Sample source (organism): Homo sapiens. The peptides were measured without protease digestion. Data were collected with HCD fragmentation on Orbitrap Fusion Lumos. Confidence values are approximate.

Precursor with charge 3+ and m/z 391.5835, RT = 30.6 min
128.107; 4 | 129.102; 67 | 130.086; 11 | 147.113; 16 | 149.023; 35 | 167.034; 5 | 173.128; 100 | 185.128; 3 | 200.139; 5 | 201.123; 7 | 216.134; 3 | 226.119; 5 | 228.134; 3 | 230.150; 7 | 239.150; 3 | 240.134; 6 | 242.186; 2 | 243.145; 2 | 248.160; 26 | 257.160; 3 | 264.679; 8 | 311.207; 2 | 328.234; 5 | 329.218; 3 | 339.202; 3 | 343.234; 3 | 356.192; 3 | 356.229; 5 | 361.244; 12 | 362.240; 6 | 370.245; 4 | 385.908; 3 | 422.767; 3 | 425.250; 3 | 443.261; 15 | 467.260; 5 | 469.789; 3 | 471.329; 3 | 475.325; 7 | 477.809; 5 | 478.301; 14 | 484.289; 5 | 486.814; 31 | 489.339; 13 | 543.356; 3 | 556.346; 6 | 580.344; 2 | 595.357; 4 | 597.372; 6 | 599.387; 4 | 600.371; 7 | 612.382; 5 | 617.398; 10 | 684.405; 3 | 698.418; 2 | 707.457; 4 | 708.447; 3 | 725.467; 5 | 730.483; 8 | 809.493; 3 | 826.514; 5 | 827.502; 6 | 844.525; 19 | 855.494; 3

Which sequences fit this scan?
SIKNIQKITK 0.99

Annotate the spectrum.
a2 (173.128), y1-H2O (129.102), y8++ (486.814), y2 (248.160), y7 (844.525), y1 (147.113), b4 (443.261), y8-NH3++ (478.301), y4 (489.339), y3 (361.244), y1-NH3 (130.086), y5 (617.398), y6 (730.483), y5-NH3 (600.371), y2-H2O (230.150), b2 (201.123), b5 (556.346), y7-NH3 (827.502), int. NI-CO (200.139), int. KNIQ (484.289), y8-H2O++ (477.809), y7-H2O (826.514), int. IKN (356.229), int. IQK (370.245), y5-H2O (599.387), int. NIQ (356.192), y7++ (422.767), b4-H2O (425.250), int. QK (257.160), prec-NH3+++ (385.908), y3-H2O (343.234), y4-H2O (471.329), int. NI (228.134), b3 (329.218), b6 (684.405), y9++ (543.356), int. KN (243.145), b3-H2O (311.207), int. IK (242.186)

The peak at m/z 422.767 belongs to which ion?
That's y7++ at m/z 422.767, in other words the last 7 residues (NIQKITK), charge 2+.

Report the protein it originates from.
ATP synthase F(1) complex subunit gamma, mitochondrial (ATP5F1C, P36542), residues 37 to 46.